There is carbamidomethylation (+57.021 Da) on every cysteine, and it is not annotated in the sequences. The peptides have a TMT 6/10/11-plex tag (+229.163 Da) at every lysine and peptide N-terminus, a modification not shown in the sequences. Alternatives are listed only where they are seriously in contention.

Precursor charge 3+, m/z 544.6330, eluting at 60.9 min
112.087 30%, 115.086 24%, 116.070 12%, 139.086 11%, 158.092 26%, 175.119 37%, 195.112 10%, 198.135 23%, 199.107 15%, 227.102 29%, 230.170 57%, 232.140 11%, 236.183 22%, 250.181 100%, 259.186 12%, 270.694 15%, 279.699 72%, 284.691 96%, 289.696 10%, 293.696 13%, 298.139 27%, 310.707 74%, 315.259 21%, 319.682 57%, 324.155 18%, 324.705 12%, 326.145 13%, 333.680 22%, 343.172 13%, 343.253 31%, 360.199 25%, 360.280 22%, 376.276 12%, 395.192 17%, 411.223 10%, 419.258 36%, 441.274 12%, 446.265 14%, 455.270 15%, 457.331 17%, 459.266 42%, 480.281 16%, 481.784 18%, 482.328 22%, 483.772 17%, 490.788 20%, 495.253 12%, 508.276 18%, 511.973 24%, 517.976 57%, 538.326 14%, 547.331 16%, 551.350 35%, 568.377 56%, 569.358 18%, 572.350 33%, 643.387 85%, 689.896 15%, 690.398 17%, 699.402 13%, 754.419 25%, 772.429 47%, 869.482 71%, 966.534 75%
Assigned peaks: 175.12: y1; 232.14: y2; 360.20: y3; 459.27: y4; 572.35: y5; 643.39: y6; 772.43: y7; 869.48: y8; 966.53: y9; 483.77: y9²⁺; 343.25: b1; 250.18: b2²⁺; 333.68: b3²⁺; 495.25: b6²⁺; 158.09: y1-NH3; 343.17: y3-NH3; 754.42: y7-H2O; 482.33: b2-NH3; 568.38: b3-H3PO4; 284.69: b3-H3PO4²⁺; 446.27: b6-H3PO4²⁺; 481.78: b7-H3PO4²⁺; 538.33: b8-H3PO4²⁺; 315.26: a1; 511.97: parent-H3PO4³⁺; 195.11: internal-PP; 199.11: internal-PE-CO; 227.10: internal-PE; 298.14: internal-PEA; 324.16: internal-PPE; 395.19: internal-PPEA; 411.22: internal-PEAL; 508.28: internal-PPEAL; 112.09: imm(R-NH3); 230.17: whole tag
Best candidate: LRS[Phospho]PPEALVQGR
ID confidence: firm, 99%
Next best: none
Formula: C65[13C]4H120N20[15N]O22P; Mass error: +0.8 ppm; Explained intensity: 63%; Bond coverage: 11 of 11; Precursor neutral mass: 1630.877 Da; Order not shown by the fragments: none

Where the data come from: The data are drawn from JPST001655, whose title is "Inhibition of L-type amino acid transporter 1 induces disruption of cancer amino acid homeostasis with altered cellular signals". The sample was taken from Homo sapiens. Experimental condition: material: biliary tract cancer cells; strain: KKU-100; time: 15 min; extract: Fe(III)-IMAC phosphopeptide enrichment. Peptides were produced with trypsin as the protease. Mass spectrometer: Q Exactive.